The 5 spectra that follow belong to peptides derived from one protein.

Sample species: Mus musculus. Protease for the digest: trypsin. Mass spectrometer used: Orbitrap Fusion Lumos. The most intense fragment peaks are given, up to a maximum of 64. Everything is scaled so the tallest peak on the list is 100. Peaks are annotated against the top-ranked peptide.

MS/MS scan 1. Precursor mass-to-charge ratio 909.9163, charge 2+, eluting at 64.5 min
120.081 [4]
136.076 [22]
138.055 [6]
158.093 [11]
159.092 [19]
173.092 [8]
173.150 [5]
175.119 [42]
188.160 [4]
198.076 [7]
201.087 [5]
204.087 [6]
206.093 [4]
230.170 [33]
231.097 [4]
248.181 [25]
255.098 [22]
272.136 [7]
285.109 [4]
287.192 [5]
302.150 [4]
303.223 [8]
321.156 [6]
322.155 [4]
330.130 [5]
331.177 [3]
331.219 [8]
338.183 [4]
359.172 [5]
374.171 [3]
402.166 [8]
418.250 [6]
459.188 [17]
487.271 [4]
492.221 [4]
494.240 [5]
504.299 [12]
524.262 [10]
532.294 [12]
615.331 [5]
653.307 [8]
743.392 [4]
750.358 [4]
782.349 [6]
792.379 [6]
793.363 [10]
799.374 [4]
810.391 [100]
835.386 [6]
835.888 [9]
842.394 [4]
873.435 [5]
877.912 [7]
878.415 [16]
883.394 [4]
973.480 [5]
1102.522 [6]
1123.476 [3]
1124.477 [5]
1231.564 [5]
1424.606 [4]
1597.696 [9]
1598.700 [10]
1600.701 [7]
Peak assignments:
imm. Y 136.076
y1-NH3+ 158.093
imm. W 159.092
y1+ 175.119
cleaved tag 230.170
a1+ 303.223
y2-NH3+ 321.156
b1+ 331.219
y2+ 338.183
b2+ 418.250
a3+ 504.299
y3+ 524.262
b3+ 532.294
b4-CH4SO+ 615.331
y4+ 653.307
b5-CH4SO+ 743.392
y5+ 782.349
precursor-CH4SO++ 877.912
y6+ 883.394
b7-CH4SO+ 973.480
b8-CH4SO+ 1102.522
y8-NH3+ 1123.476
b9-CH4SO+ 1231.564
y11-CH4SO+ 1424.606
Interpretation: (+229.16)-TSNM(+15.99)QETEEWYR (firm)

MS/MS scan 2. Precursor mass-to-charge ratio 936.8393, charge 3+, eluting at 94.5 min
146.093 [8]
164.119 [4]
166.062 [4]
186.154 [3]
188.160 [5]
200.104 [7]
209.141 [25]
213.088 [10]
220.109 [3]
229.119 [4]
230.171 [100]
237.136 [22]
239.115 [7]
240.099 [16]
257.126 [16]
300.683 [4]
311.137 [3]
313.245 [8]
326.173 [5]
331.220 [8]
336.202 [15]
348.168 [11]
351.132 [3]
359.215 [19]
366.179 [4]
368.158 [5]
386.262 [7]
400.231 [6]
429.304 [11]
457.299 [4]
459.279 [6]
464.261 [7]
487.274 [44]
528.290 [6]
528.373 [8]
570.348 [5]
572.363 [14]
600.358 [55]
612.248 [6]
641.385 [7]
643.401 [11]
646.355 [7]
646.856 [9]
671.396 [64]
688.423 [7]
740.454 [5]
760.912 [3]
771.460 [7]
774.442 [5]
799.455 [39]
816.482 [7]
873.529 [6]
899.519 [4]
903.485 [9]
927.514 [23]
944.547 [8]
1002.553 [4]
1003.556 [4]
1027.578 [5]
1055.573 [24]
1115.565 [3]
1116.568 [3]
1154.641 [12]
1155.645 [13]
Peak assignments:
internal-AQ 200.104
internal-VH-CO 209.141
internal-PD 213.088
internal-VE 229.119
cleaved tag 230.171
internal-VH 237.136
internal-QQ 257.126
internal-PDL 326.173
a1+ 331.220
internal-VHV 336.202
internal-HVE-H2O 348.168
b1+ 359.215
internal-HVE 366.179
internal-AK(+229.16) 429.304
a2+ 459.279
internal-QVHV 464.261
b2+ 487.274
internal-VAK(+229.16) 528.373
internal-K(+229.16)PD 570.348
a3+ 572.363
b3+ 600.358
internal-AK(+229.16)PD 641.385
a4+ 643.401
b9++ 646.355
b9++ iso1 646.856
b4+ 671.396
a5+ 771.460
b5+ 799.455
y6+ 873.529
a6+ 899.519
b6+ 927.514
a7+ 1027.578
b7+ 1055.573
b8+ 1154.641
b8+ iso1 1155.645
Interpretation: (+229.16)-EQLAQQQVHVEMDVAK(+229.16)PDLTA (firm)

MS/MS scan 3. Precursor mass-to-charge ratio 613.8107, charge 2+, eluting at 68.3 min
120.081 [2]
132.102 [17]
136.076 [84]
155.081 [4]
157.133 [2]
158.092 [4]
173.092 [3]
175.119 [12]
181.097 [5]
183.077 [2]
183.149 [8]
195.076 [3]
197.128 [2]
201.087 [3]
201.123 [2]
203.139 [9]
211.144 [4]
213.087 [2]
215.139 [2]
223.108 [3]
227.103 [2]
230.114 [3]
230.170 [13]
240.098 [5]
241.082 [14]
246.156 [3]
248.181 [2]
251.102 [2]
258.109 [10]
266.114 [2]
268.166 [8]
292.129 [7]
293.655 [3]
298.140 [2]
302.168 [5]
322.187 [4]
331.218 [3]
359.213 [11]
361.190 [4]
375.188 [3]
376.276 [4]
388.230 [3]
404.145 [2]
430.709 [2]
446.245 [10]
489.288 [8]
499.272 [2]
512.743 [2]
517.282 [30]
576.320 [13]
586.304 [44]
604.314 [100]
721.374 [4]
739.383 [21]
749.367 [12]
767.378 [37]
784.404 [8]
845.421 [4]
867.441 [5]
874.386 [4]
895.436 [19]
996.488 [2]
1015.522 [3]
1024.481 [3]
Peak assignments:
y1+ 132.102
imm. Y 136.076
internal-EA-CO 173.092
internal-EA-H2O 183.077
internal-EA 201.087
y2+ 203.139
internal-SY-CO 223.108
internal-QE-CO 230.114
cleaved tag 230.170
internal-QE-H2O 240.098
internal-SY 251.102
internal-QE 258.109
internal-YQ 292.129
a1+ 331.218
b1+ 359.213
b2+ 446.245
a3+ 489.288
b3-H2O+ 499.272
b3+ 517.282
a4+ 576.320
b4-H2O+ 586.304
b4+ 604.314
a5+ 739.383
b5-H2O+ 749.367
b5+ 767.378
a6+ 867.441
b6+ 895.436
a7+ 996.488
b7+ 1024.481
Interpretation: (+229.16)-ESASYQEAL (firm)

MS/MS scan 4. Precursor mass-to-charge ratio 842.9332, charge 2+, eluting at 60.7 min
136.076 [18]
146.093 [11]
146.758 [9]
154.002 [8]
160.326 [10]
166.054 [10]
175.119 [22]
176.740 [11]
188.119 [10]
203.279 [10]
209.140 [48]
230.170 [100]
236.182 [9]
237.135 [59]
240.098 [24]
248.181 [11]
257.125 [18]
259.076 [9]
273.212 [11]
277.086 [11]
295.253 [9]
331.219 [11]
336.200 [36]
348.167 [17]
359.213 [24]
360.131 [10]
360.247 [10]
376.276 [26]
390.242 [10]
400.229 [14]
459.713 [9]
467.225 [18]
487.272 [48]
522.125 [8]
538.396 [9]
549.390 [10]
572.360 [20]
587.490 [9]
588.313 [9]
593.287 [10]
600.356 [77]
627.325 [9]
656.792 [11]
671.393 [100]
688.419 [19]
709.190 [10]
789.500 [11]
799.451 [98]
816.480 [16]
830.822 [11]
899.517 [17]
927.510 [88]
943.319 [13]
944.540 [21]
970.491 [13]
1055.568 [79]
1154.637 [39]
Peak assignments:
y1+ 166.054
internal-VH-CO 209.140
cleaved tag 230.170
internal-VH 237.135
internal-QQ 257.125
y2-H2O+ 277.086
a1+ 331.219
internal-VHV 336.200
b1+ 359.213
y4-CH4SO+ 467.225
b2+ 487.272
a3+ 572.360
b3+ 600.356
b4+ 671.393
b5+ 799.451
a6+ 899.517
b6+ 927.510
b7+ 1055.568
b8+ 1154.637
Interpretation: (+229.16)-EQLAQQQVHVEM(+15.99) (good) or (+229.16)-EQLAQQQVH(+15.99)VEM (speculative)
Same sequence; the site is what is uncertain.

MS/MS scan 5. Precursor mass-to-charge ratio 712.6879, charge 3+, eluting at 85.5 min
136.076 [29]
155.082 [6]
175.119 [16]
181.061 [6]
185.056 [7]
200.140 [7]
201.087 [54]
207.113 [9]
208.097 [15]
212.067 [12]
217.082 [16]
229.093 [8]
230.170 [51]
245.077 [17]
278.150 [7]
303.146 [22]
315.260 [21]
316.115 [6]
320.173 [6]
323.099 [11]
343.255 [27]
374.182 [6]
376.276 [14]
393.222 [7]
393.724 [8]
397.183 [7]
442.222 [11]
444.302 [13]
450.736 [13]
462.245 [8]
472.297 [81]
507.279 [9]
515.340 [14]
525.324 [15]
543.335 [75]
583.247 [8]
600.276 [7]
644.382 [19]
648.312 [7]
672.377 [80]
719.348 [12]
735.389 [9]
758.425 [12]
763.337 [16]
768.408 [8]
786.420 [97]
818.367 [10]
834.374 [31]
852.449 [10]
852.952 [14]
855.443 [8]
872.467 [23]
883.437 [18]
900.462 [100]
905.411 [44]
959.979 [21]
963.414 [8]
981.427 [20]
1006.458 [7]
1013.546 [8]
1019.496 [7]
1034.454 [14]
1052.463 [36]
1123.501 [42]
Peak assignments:
imm. Y 136.076
y2-H2O+ 201.087
internal-DE-CO 217.082
internal-NN 229.093
cleaved tag 230.170
internal-DE 245.077
a1+ 315.260
y3-H2O+ 316.115
internal-YR 320.173
b1+ 343.255
a2+ 444.302
internal-AAYR 462.245
b2+ 472.297
a3+ 515.340
b3-H2O+ 525.324
b3+ 543.335
a4+ 644.382
b4+ 672.377
a5+ 758.425
b5-H2O+ 768.408
b5+ 786.420
y7+ 818.367
a6+ 872.467
b6-NH3+ 883.437
b6+ 900.462
y8-H2O+ 963.414
y8+ 981.427
b7+ 1013.546
y9-H2O+ 1034.454
y9+ 1052.463
y10+ 1123.501
Interpretation: (+229.16)-LEAENNLAAYRQEADEA (firm)

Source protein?
Glial fibrillary acidic protein (Gfap, P03995).

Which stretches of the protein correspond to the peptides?
LEAENNLAAYRQEADEA (160-176), EQLAQQQVHVEM (210-221), EQLAQQQVHVEMDVAKPDLTA (210-230), TSNMQETEEWYR (244-255), ESASYQEAL (317-325).

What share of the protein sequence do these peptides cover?
14% (59 of 430 residues).